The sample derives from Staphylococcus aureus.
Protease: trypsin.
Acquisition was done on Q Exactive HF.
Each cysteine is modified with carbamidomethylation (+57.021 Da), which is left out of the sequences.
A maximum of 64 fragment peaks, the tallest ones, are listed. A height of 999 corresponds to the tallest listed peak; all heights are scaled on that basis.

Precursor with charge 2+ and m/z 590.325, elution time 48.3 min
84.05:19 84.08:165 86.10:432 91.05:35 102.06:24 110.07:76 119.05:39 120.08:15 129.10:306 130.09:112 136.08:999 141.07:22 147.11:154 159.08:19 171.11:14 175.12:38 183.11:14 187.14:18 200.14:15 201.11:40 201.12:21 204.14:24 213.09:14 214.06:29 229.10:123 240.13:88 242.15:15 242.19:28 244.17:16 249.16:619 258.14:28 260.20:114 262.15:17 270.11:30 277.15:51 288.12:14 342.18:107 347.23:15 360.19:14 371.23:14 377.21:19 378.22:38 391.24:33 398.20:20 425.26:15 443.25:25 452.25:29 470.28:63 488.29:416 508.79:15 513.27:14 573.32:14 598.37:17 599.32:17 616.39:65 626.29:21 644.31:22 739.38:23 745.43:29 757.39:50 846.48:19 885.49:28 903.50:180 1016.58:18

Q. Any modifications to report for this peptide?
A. None to report.

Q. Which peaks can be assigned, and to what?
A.
| m/z | ion |
|---|---|
| 147.11 | y1 |
| 260.20 | y2 |
| 391.24 | y3 |
| 488.29 | y4 |
| 616.39 | y5 |
| 745.43 | y6 |
| 846.48 | y7 |
| 903.50 | y8 |
| 452.25 | y8^2 |
| 1016.58 | y9 |
| 508.79 | y9^2 |
| 277.15 | b2 |
| 129.10 | y1-H2O |
| 130.09 | y1-NH3 |
| 242.19 | y2-H2O |
| 470.28 | y4-H2O |
| 885.49 | y8-H2O |
| 443.25 | y8-H2O^2 |
| 249.16 | a2 |
| 141.07 | internal GT-H2O |
| 159.08 | internal GT |
| 171.11 | internal IG |
| 201.11 | internal PM-CO |
| 229.10 | internal PM |
| 240.13 | internal EK-H2O |
| 258.14 | internal EK |
| 270.11 | internal GTE-H2O |
| 288.12 | internal GTE |
| 342.18 | internal PML |
| 84.05 | imm E-H2O |
| 84.08 | imm K-NH3 |
| 86.10 | imm L/I |
| 102.06 | imm E |
| 136.08 | imm Y |

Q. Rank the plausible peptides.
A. YIGTEKPMLK
How sure: 99%
Close rivals: -

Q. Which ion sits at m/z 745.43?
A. Peak m/z 745.43 -> y6: the last 6 residues (EKPMLK), charge 1+.

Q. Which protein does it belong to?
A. Ornithine carbamoyltransferase (argF, P0C6P3), residues 35 to 44 (not unique: other genes encoding it, 3).

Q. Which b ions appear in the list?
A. b2.